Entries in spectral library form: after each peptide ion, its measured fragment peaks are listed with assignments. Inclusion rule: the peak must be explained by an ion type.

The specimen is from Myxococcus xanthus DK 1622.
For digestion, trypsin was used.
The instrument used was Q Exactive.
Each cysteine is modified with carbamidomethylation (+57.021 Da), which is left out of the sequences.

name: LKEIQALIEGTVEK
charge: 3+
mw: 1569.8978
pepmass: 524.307
mz_array: [129.10, 130.09, 147.11, 258.14, 276.16, 375.23, 515.28, 533.29, 644.32, 662.34, 666.38, 683.41, 775.42, 796.49]
intensity_array: [999, 246, 448, 456, 342, 178, 153, 603, 297, 983, 191, 593, 697, 394]
ion: ["y1-H2O", "y1-NH3", "y1", "y2-H2O", "y2", "y3", "y5-H2O", "y5", "y6-H2O", "y6", "b6-NH3", "b6", "y7", "b7"]
How sure: very high

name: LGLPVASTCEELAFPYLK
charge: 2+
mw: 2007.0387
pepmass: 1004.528
mz_array: [147.11, 169.13, 171.11, 197.13, 211.14, 233.13, 260.20, 261.12, 268.17, 284.20, 310.21, 353.25, 355.20, 367.23, 374.21, 381.25, 423.26, 520.31, 523.36, 551.36, 667.38, 738.42, 851.51, 862.93, 980.55, 1109.60, 1269.62, 1370.67, 1457.70, 1528.73, 1724.86]
intensity_array: [82, 708, 81, 461, 58, 84, 166, 131, 452, 105, 52, 69, 87, 161, 77, 99, 60, 999, 99, 60, 301, 174, 105, 241, 82, 81, 148, 153, 386, 454, 138]
ion: ["y1", "int. PV-CO", "b2", "int. PV", "int. LP", "int. PY-CO", "y2", "int. PY", "int. GLP", "b3", "int. LPV", "a4", "int. PVAS", "int. GLPV", "int. PYL", "b4", "y3", "y4", "a6", "b6", "y5", "y6", "y7", "y15++", "y8", "y9", "y10", "y11", "y12", "y13", "y15"]
How sure: very high